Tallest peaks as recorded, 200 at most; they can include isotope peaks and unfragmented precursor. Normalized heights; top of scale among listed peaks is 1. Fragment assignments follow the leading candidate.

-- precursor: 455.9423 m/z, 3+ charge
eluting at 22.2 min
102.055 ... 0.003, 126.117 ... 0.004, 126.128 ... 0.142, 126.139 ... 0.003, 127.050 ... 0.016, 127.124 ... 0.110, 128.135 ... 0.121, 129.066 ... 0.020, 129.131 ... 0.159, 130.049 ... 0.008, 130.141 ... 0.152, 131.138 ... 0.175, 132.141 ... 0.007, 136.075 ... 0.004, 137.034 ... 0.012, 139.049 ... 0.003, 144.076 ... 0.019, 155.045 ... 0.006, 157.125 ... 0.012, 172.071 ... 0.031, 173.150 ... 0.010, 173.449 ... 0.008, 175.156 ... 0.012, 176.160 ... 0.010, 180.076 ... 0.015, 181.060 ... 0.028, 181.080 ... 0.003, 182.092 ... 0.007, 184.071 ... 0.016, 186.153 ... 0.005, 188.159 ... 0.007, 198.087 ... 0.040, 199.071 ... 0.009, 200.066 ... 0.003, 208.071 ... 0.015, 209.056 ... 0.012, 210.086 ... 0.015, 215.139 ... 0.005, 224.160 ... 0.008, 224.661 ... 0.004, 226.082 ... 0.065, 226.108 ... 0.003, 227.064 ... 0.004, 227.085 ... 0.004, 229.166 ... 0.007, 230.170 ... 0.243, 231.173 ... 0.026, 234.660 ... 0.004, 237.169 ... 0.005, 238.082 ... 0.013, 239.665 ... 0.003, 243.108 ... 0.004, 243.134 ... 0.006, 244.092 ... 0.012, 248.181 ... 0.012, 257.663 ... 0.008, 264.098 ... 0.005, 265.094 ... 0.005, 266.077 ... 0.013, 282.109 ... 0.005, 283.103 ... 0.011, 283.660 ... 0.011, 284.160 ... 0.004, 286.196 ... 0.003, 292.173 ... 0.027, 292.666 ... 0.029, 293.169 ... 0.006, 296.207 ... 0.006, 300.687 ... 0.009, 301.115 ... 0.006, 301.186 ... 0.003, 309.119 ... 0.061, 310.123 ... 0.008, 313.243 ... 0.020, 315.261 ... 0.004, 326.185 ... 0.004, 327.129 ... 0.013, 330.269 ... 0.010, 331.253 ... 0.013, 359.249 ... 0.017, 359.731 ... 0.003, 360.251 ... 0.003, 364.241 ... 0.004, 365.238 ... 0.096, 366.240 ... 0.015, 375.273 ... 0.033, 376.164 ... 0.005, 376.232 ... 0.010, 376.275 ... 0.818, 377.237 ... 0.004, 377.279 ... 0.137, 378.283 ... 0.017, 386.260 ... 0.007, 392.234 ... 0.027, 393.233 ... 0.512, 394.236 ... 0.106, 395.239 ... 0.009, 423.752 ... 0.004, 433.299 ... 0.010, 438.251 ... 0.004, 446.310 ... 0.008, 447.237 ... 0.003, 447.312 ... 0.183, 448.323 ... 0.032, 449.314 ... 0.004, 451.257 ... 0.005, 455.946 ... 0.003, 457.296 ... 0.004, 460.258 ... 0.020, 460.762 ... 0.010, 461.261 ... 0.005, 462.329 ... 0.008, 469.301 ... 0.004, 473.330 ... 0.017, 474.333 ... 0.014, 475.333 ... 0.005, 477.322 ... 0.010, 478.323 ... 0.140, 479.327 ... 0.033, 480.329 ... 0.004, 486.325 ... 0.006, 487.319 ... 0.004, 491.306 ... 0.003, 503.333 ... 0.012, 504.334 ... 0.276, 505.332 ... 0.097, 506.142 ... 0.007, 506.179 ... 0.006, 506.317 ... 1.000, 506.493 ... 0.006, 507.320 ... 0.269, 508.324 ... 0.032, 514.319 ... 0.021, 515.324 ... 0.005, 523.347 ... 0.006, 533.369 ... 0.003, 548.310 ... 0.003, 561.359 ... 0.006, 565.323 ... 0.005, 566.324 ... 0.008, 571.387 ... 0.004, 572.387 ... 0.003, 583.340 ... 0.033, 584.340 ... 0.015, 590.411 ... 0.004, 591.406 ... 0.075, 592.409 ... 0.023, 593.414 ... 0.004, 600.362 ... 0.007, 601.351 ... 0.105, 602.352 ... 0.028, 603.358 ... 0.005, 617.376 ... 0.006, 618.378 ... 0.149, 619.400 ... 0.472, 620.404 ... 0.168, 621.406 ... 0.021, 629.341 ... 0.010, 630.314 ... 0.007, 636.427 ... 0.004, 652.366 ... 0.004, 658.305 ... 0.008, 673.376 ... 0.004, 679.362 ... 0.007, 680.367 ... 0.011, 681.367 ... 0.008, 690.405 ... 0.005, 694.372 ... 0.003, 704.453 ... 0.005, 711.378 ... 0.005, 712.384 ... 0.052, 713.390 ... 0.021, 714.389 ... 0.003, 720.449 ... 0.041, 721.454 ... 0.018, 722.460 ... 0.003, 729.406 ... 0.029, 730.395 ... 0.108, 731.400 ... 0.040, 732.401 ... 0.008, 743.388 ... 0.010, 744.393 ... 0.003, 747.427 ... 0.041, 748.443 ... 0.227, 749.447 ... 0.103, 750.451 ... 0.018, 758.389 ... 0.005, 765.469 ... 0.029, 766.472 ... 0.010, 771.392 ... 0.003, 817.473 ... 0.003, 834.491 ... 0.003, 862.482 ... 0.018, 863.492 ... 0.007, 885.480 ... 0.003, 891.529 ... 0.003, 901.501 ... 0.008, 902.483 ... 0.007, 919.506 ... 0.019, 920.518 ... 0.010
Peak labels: y1 at 376.275, y2 at 447.312, y2 2+ at 224.160, y3 at 504.334, y4 at 618.378, b1 at 393.233, b2 at 506.317, b3 at 619.400, b4 at 748.443, b5 at 862.482, b6 at 919.506, y1-NH3 at 359.249, y3-H2O at 486.325, y4-H2O at 600.362, y4-NH3 at 601.351, y5-H2O at 729.406, y5-NH3 at 730.395, b6-H2O at 901.501, b6-NH3 at 902.483, a1 at 365.238, a2 at 478.323, a3 at 591.406, a4 at 720.449, a5 at 834.491, internal-GA at 129.066, internal-NG-CO at 144.076, internal-NG at 172.071, internal-IE-CO at 215.139, internal-EN-H2O at 226.082, internal-NGA at 243.108, internal-IE at 243.134, internal-EN at 244.092, internal-ENG-H2O at 283.103, internal-ENG at 301.115, imm E at 102.055, imm Y at 136.075, whole tag at 230.170, reporter ion at 126.117, reporter ion at 126.128, reporter ion at 127.124, reporter ion at 128.135, reporter ion at 129.131, reporter ion at 130.141, reporter ion at 131.138, reporter ion M+1 at 132.141, y2 2+ M+1 at 224.661, internal-EN-H2O M+1 at 227.085, whole tag M+1 at 231.173, y1-NH3 M+1 at 360.251, a1 M+1 at 366.240, y1 M+1 at 377.279, y1 M+2 at 378.283, b1 M+1 at 394.236, b1 M+2 at 395.239, a2 M+1 at 479.327, a2 M+2 at 480.329, b2 M+1 at 507.320, b2 M+2 at 508.324, a3 M+1 at 592.409, a3 M+2 at 593.414, y4-NH3 M+1 at 602.352, y4-NH3 M+2 at 603.358, b3 M+1 at 620.404, b3 M+2 at 621.406, a4 M+1 at 721.454, a4 M+2 at 722.460, y5-NH3 M+1 at 731.400, y5-NH3 M+2 at 732.401, b4 M+1 at 749.447, b4 M+2 at 750.451, b5 M+1 at 863.492
Candidates, best first:
* [+229.1629]-YLIENGAK[+229.1629] - 0.99
Mods: a TMT 6/10/11-plex tag on the N-terminus and a TMT 6/10/11-plex tag on K8
Chemical formula: C57[13C]8H106N12[15N]2O17
Mass error: -1.4 ppm
Explained intensity: 83%
Protein: Phosphoglycerate kinase 1, chloroplastic (PGK1, Q9LD57)
Location: 126-133
Species: Arabidopsis thaliana
Observed mass: 1364.805 Da
Order not shown by the fragments: none

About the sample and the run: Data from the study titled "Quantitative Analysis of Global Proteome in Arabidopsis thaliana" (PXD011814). The sample is from Arabidopsis thaliana. Conditions of this sample: material: seedling. Digested with trypsin. Acquisition details: instrument Q Exactive, fragmentation HCD.